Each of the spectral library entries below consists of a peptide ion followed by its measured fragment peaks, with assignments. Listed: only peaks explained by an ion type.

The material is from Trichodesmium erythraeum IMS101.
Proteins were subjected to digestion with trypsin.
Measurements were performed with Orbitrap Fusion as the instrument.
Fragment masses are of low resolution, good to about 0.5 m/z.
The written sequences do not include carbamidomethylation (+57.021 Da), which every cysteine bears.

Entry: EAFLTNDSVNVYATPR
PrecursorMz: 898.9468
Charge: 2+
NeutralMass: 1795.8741
productMz: [136.1, 173.1, 183.1, 201.0, 272.1, 330.2, 348.1, 461.2, 544.2, 607.3, 608.3, 820.4, 1006.5, 1007.5, 1121.5, 1122.5, 1218.5, 1235.5, 1319.6, 1336.6, 1337.6]
intensity: [20, 18, 25, 74, 55, 28, 21, 19, 28, 100, 34, 25, 47, 23, 39, 35, 19, 57, 33, 68, 51]
ion: ["imm Y", "a2", "b2-H2O", "b2", "y2", "b3-H2O", "b3", "b4", "b5-H2O", "y5", "y5 isotope", "y7", "y9", "y9 isotope", "y10", "y10 isotope", "y11-NH3", "y11", "y12-NH3", "y12", "y12 isotope"]
Confidence: secure